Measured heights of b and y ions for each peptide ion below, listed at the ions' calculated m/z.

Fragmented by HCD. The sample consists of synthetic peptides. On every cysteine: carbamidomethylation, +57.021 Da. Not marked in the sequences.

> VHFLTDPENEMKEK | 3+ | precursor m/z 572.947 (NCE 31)
1) 147.113: 31% <y1>
2) 237.135: 70% <b2>
3) 276.155: 8% <y2>
4) 384.203: 29% <b3>
5) 389.692: 7% <y6++>
6) 404.250: 8% <y3>
7) 405.711: 5% <b7++>
8) 497.287: 15% <b4>
9) 502.740: 100% <y8++>
10) 535.291: 19% <y4>
11) 560.253: 12% <y9++>
12) 598.335: 4% <b5>
13) 610.777: 6% <y10++>
14) 664.333: 10% <y5>
15) 667.319: 9% <y11++>
16) 713.362: 58% <b6>
17) 740.853: 27% <y12++>
18) 778.376: 37% <y6>
19) 907.419: 7% <y7>
20) 939.457: 6% <b8>
21) 1004.472: 25% <y8>
22) 1119.499: 5% <y9>
23) 1220.546: 10% <y10>

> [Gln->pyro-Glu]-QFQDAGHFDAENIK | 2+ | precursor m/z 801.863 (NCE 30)
1) 147.113: 100% <y1>
2) 259.108: 16% <b2>
3) 260.197: 34% <y2>
4) 374.240: 34% <y3>
5) 387.166: 57% <b3>
6) 487.241: 29% <y8++>
7) 502.193: 65% <b4>
8) 503.282: 33% <y4>
9) 515.751: 19% <y9++>
10) 551.270: 32% <y10++>
11) 573.230: 16% <b5>
12) 574.320: 34% <y5>
13) 608.783: 17% <y11++>
14) 630.252: 7% <b6>
15) 672.813: 12% <y12++>
16) 728.810: 11% <b13++>
17) 767.311: 41% <b7>
18) 836.415: 65% <y7>
19) 914.379: 32% <b8>
20) 973.474: 26% <y8>
21) 1029.406: 47% <b9>
22) 1030.495: 41% <y9>
23) 1100.443: 35% <b10>
24) 1216.559: 20% <y11>
25) 1229.486: 48% <b11>
26) 1343.529: 70% <b12>
27) 1456.613: 18% <b13>

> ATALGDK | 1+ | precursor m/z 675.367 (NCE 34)
1) 147.113: 30% <y1>
2) 173.092: 10% <b2>
3) 244.129: 23% <b3>
4) 262.140: 30% <y2>
5) 319.161: 100% <y3>
6) 357.213: 5% <b4>
7) 414.235: 7% <b5>
8) 432.245: 62% <y4>
9) 503.282: 43% <y5>
10) 529.262: 7% <b6>
11) 604.330: 11% <y6>

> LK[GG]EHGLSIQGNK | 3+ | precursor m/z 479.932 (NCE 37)
1) 147.113: 78% <y1>
2) 261.156: 50% <y2>
3) 311.669: 30% <b4++>
4) 318.177: 96% <y3>
5) 340.180: 14% <b5++>
6) 446.236: 45% <y4>
7) 477.262: 30% <y9++>
8) 559.320: 35% <y5>
9) 622.331: 33% <b4>
10) 646.352: 100% <y6>
11) 679.352: 44% <b5>
12) 759.436: 20% <y7>
13) 792.436: 22% <b6>
14) 816.457: 68% <y8>
15) 879.468: 30% <b7>
16) 953.516: 31% <y9>